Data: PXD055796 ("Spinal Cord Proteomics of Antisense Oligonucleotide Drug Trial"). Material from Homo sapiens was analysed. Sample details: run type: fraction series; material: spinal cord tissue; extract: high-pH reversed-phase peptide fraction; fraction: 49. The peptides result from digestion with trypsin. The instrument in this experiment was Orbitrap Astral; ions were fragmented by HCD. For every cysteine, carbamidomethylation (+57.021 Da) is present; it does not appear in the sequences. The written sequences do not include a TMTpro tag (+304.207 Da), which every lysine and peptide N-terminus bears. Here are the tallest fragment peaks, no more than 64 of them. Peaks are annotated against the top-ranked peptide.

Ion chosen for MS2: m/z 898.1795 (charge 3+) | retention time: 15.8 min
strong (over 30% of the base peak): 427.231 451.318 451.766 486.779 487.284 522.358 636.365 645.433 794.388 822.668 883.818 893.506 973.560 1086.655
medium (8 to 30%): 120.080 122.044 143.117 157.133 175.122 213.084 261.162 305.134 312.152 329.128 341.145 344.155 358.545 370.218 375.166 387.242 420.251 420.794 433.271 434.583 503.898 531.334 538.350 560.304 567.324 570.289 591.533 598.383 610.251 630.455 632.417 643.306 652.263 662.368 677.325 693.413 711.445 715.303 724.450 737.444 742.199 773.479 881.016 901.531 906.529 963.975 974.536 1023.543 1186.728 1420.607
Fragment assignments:
1086.66 → b7
973.56 → b6
451.32 → y1
522.36 → y2
773.48 → b4
737.44 → y4
433.27 → b1
First choice: QVLQEALQGLQVALCSQAK (good)
Molecular formula: C105[13C]14H204N28[15N]4O35S; Calculated mass: 2691.5239 Da; Mass error: -2.7 ppm; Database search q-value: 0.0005; Species: Homo sapiens; Order taken from the database: V2-Q4, E5-A6, Q8-C15, S16-Q17